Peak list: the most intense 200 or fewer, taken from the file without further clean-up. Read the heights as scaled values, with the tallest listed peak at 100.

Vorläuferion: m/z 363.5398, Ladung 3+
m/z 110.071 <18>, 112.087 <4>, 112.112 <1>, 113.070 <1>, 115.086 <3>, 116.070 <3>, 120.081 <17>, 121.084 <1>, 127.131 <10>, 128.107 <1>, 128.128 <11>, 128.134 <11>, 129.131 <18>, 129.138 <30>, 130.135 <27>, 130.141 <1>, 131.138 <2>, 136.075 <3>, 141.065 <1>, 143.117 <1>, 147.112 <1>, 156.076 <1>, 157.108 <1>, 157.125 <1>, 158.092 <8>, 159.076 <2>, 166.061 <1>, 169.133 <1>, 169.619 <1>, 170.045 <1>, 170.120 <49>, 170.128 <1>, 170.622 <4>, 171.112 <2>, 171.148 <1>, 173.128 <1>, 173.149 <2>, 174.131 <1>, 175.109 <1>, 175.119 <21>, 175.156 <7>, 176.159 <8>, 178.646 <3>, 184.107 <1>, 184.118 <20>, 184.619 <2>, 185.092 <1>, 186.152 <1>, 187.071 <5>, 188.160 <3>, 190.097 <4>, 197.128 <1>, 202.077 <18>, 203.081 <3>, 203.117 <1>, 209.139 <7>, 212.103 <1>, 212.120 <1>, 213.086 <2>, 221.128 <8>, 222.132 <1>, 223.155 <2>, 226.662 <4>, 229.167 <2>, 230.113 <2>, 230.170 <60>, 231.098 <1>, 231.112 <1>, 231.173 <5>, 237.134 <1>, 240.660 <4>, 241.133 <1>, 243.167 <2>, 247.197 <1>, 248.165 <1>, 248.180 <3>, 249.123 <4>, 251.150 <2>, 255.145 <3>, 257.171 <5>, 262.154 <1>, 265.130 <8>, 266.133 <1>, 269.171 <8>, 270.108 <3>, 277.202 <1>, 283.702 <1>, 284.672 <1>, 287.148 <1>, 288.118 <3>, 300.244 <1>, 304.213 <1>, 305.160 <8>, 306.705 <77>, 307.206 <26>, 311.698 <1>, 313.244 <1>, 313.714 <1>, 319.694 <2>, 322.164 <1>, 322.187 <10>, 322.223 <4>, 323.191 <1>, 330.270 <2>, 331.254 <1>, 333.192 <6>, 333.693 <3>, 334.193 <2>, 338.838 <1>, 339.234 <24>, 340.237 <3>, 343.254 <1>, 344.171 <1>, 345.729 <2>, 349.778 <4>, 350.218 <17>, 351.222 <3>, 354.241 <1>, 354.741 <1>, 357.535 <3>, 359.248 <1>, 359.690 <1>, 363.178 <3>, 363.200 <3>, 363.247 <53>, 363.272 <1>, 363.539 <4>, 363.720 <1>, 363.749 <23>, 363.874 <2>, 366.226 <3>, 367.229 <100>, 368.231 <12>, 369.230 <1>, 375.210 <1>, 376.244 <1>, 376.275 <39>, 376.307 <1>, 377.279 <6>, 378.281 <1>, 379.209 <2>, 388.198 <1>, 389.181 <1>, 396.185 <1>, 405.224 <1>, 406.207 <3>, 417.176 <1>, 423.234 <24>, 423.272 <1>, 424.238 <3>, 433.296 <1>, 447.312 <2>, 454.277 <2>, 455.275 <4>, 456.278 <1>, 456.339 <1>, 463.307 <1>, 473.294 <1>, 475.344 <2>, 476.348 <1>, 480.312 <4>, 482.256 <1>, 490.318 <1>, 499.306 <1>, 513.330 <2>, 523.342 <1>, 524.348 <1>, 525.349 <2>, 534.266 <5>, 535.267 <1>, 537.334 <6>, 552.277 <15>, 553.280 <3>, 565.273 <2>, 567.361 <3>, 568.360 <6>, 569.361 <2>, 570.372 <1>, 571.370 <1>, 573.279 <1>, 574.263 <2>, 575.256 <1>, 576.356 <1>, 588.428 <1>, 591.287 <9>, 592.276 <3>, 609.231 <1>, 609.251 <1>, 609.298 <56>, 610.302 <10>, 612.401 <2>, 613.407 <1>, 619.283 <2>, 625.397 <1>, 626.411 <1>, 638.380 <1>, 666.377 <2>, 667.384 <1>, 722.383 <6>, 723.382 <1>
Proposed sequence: (+229.16)-HLGETFR
Posterior probability: 99%
Modifications: a TMT 6/10/11-plex tag on the N-terminus; Precursor error: -0.1 ppm; Share of listed intensity explained: 54%; Bond coverage: 6 of 6; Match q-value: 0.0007; Source protein: Ribonuclease R (rnr, A0A411DS81)
Fragment ions: immonium H (110.07), immonium R-NH3 (112.09), immonium F (120.08), immonium F isotope (121.08), reporter ion (127.13), reporter ion (128.13), reporter ion (128.13), reporter ion (129.13), reporter ion (129.14), reporter ion (130.14), reporter ion (130.14), reporter ion (131.14), int(LG-CO) (143.12), y(1)-H2O (157.11), y(1)-NH3 (158.09), int(GE-CO) (159.08), int(LG) (171.11), y(1) (175.12), b(1)^2 (184.12), b(1)^2 isotope (184.62), int(GE) (187.07), y(3)-H2O^2 (203.12), y(3)^2 (212.12), int(ET-H2O) (213.09), int(TF-CO) (221.13), int(TF-CO) isotope (222.13), intact tag (230.17), int(ET) (231.10), int(TF-H2O) (231.11), intact tag isotope (231.17), b(2)^2 (240.66), int(TF) (249.12), b(3)^2 (269.17), int(GET-H2O) (270.11), int(GET) (288.12), y(2)-NH3 (305.16), y(2) (322.19), y(2) isotope (323.19), a(1) (339.23), a(1) isotope (340.24), precursor-H2O^3 (357.54), precursor^3 (363.54), precursor^3 isotope (363.87), b(1) (367.23), b(1) isotope (368.23), b(1) 2nd isotope (369.23), b(5)-H2O^2 (375.21), y(3)-H2O (405.22), y(3)-NH3 (406.21), y(3) (423.23), y(3) isotope (424.24), b(2) (480.31), y(4)-H2O (534.27), y(4)-H2O isotope (535.27), b(3) (537.33), y(4) (552.28), y(4) isotope (553.28), y(5)-H2O (591.29), y(5)-NH3 (592.28), y(5) (609.30), y(5) isotope (610.30), a(4) (638.38), b(4) (666.38), b(4) isotope (667.38), y(6) (722.38), y(6) isotope (723.38)

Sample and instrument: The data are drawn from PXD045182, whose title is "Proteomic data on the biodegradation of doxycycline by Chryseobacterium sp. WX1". The sample was taken from Chryseobacterium sp. P567. Sample conditions: strain: WX1; material: cells; time: 24 h; medium: doxycycline degradation medium. The enzyme used for digestion was trypsin. The fragmentation method was HCD, and the measurements were made on Orbitrap Exploris 480.